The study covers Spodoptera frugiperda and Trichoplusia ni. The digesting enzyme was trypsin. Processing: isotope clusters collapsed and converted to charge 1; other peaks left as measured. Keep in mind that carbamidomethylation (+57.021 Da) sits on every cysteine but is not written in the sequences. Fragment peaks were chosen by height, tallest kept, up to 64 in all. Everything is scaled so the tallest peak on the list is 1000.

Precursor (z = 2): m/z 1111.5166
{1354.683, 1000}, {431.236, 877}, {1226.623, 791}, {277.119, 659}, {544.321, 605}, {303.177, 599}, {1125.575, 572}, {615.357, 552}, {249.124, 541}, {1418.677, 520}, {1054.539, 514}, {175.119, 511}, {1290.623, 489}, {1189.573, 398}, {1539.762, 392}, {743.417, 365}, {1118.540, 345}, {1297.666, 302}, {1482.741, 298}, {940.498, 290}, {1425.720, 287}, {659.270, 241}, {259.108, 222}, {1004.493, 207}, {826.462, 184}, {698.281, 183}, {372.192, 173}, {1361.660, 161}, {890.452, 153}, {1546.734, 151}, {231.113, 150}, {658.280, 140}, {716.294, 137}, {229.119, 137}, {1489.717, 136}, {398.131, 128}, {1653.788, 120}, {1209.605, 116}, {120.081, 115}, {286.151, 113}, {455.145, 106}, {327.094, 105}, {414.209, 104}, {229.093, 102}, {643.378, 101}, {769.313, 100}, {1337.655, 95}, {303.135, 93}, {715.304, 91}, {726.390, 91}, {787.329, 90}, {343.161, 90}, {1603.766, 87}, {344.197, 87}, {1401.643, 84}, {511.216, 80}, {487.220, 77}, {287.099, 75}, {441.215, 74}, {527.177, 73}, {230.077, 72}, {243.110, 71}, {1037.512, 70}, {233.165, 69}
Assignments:
120.081: immonium F
175.119: y1
229.093: int(NN)
229.119: int(ID)
230.077: int(DN)
243.110: int(GGAG)
249.124: a2
259.108: b2-H2O
277.119: b2
286.151: y2-NH3
287.099: int(DNG)
303.177: y2
343.161: int(IDN)
372.192: b3-H2O
414.209: y3-NH3
431.236: y3
487.220: b4-H2O
544.321: y4
615.357: y5
658.280: b6-H2O
659.270: b6-NH3
715.304: b7-H2O
716.294: b7-NH3
726.390: y6-NH3
743.417: y6
787.329: b8-NH3
890.452: y7
940.498: y8-CH4SO
1004.493: y8
1054.539: y9-CH4SO
1118.540: y9
1125.575: y10-CH4SO
1189.573: y10
1226.623: y11-CH4SO
1290.623: y11
1297.666: y12-CH4SO
1354.683: y13-CH4SO
1361.660: y12
1401.643: y13-NH3
1418.677: y13
1425.720: y14-CH4SO
1482.741: y15-CH4SO
1489.717: y14
1539.762: y16-CH4SO
1546.734: y15
1603.766: y16
Rank 1: EFIDNGGAGATANNM(ox)QALQQR (high)
Precursor mass error: +0.2 ppm | Cleavages seen: 17 of 20 | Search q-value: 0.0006 | Measured neutral mass: 2221.019 Da | Order taken from the database: E1-F2, I3-N5